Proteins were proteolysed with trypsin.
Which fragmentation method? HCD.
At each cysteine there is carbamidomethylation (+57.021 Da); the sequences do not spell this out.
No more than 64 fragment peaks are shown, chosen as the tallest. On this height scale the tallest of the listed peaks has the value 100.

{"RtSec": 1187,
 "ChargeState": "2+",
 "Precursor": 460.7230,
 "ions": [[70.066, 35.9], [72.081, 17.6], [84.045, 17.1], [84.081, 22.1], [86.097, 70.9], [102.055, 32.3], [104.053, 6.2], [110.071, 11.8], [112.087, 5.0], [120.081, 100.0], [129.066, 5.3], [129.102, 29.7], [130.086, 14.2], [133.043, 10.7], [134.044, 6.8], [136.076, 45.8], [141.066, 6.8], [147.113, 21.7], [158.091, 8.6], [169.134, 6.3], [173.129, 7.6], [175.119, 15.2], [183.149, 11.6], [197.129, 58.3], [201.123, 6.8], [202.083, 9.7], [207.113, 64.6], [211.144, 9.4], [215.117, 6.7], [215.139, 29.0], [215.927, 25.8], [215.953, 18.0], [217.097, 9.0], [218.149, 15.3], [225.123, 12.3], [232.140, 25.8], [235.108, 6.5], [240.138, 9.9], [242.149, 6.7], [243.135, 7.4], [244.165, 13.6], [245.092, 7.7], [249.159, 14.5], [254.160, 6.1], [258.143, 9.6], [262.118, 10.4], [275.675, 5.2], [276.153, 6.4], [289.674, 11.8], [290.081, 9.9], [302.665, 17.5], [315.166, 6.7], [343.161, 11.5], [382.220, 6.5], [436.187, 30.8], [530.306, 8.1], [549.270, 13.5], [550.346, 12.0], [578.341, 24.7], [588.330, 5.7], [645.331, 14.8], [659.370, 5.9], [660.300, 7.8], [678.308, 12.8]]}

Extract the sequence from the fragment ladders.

The 2+ precursor ion, m/z 460.7230, has neutral mass 919.431 Da.

From the C-terminus, the y series, with water plus one proton (19.018) as its origin:
y1 147.113: +128.095 = K
y2 276.153: +129.040 = E
y3 436.187: +160.034 = C(+57.02)
y4 549.270: +113.083 = L/I
y5 678.308: +129.038 = E
Last y ion to whole peptide (MH+): 242.13 = a gap that fits E + L/I, or K + N (order open)

These singly charged ions give only part of the sequence: (242.13 Da)ELCEK. Any L could be I.

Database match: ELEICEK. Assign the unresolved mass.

242.13 = EL (calculated 242.127)
Whole peptide: calculated 919.432 Da, measured 919.431.

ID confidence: almost certain
Fragment assignments:
86.097	L/I immonium
102.055	a1
436.187	y3
129.102	y1-H2O
215.139	a2
84.081	K-NH3 immonium
147.113	y1
84.045	E-H2O immonium
130.086	y1-NH3
549.270	y4
678.308	y5
225.123	b2-H2O
133.043	C(cam) immonium
258.143	y2-H2O
660.300	y5-H2O
243.135	b2
276.153	y2